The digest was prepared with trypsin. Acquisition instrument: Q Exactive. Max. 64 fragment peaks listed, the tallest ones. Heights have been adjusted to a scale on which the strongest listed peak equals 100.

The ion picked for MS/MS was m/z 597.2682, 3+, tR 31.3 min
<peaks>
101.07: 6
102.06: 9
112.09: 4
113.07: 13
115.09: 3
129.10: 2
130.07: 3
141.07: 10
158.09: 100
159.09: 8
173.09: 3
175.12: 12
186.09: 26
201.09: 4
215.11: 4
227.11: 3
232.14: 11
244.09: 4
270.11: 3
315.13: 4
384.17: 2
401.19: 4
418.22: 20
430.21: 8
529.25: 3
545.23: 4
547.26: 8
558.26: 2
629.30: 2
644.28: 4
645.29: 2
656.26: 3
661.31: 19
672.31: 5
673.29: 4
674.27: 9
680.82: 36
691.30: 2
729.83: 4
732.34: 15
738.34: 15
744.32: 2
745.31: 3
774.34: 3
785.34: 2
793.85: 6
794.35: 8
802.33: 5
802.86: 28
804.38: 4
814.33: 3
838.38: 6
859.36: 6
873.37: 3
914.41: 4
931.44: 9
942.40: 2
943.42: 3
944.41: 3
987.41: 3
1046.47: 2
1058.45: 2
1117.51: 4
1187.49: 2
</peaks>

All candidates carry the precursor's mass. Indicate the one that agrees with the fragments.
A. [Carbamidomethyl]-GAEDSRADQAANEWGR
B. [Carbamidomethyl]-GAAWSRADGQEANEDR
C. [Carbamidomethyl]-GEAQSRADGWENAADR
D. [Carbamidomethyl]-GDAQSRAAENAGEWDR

[Carbamidomethyl]-GAEDSRADQAANEWGR, candidate A.

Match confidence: fairly confident, 90%
Ion assignments: 175.12 = y1 | 232.14 = y2 | 418.22 = y3 | 547.26 = y4 | 661.31 = y5 | 732.34 = y6 | 931.44 = y8 | 1046.47 = y9 | 1117.51 = y10 | 680.82 = y12++ | 738.34 = y13++ | 802.86 = y14++ | 838.38 = y15++ | 186.09 = b2 | 315.13 = b3 | 673.29 = b6 | 744.32 = b7 | 859.36 = b8 | 987.41 = b9 | 1058.45 = b10 | 215.11 = y2-NH3 | 401.19 = y3-NH3 | 529.25 = y4-H2O | 644.28 = y5-NH3 | 914.41 = y8-NH3 | 672.31 = y12-NH3++ | 729.83 = y13-NH3++ | 793.85 = y14-H2O++ | 794.35 = y14-NH3++ | 656.26 = b6-NH3 | 158.09 = a2 | 645.29 = a6 | 173.09 = int(AE-CO) | 201.09 = int(AE) | 244.09 = int(DQ) | 430.21 = int(DSRA) | 101.07 = immonium Q | 102.06 = immonium E | 112.09 = immonium R-NH3 | 159.09 = immonium W